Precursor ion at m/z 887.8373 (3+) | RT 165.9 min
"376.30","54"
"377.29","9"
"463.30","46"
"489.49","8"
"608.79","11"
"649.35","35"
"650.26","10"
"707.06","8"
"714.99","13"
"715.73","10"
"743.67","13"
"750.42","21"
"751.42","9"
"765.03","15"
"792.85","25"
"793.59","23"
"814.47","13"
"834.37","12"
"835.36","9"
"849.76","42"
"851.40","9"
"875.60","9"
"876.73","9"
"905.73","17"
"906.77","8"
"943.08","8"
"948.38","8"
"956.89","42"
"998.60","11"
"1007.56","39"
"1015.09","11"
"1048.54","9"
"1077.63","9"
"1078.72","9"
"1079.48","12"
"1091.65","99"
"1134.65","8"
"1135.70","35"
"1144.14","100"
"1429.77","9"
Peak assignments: 376.30: y1 +K[TMT6plex] | 463.30: y2 +S | 649.35: y3 +W | 750.42: y4 +T | 1077.63: y7 +IDV | 1048.54: b8 | 608.79: b10++ +PA | 743.67: b13++ +VIG | 792.85: b14++ +V | 849.76: b15++ +I | 956.89: b17++ +DV | 1007.56: b18++ +T | 1134.65: b20-H2O++ | 377.29: y1 iso1 | 650.26: y3 iso1 | 751.42: y4 iso1
Best match: [TMT6plex]-LSLADAM[Oxidation]TPAVIGVIDVTWSK[TMT6plex], 90%
Mods: a TMT 6/10/11-plex tag on the N-terminus, oxidation on M7 and a TMT 6/10/11-plex tag on K21
Molecular formula: C115[13C]8H203N25[15N]2O35S
Precursor error: +1.4 ppm
Share of listed intensity explained: 45%
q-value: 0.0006
Source protein: Narbonolide/10-deoxymethynolide synthase PikA1 (PAPYR_8948, A0ABQ8U9J5)
Neutral mass: 2660.490 Da
Order taken from the database: L1-T8, P9-A10, V11-G13, D16-V17

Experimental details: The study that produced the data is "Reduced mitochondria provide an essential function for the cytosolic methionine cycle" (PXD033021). Species of origin: Paratrimastix pyriformis. enzyme=trypsin. Spectra were acquired by CID fragmentation; the instrument was Orbitrap Fusion. Fragments were measured at unit resolution, so match them within 0.5 m/z.